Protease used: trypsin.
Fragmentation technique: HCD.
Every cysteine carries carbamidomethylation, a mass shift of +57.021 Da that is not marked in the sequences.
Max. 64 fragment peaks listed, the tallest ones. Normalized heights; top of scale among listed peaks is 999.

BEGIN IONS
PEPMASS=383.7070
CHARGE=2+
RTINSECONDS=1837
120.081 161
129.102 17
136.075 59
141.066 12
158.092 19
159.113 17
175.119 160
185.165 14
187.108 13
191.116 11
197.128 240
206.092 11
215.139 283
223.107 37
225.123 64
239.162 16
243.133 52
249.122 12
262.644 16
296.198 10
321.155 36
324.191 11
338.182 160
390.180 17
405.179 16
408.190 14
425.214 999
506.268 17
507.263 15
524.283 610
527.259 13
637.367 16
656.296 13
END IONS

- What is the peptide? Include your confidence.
  ELVSYR
Confidence in the match: secure, 99%

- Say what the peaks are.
  136.075 Y immonium
158.092 y1-NH3+
159.113 int. VS-CO
175.119 y1+
187.108 int. VS
215.139 a2+
225.123 b2-H2O+
243.133 b2+
262.644 y4++
321.155 y2-NH3+
324.191 b3-H2O+
338.182 y2+
408.190 y3-NH3+
425.214 y3+
506.268 y4-H2O+
524.283 y4+
637.367 y5+

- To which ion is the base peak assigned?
  The ion y3+ gives the peak at m/z 425.214; it corresponds to the last 3 residues (SYR), charge 1+.

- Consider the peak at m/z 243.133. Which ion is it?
  m/z: 243.133 | Ion: b2+ | Description: the first 2 residues (EL), charge 1+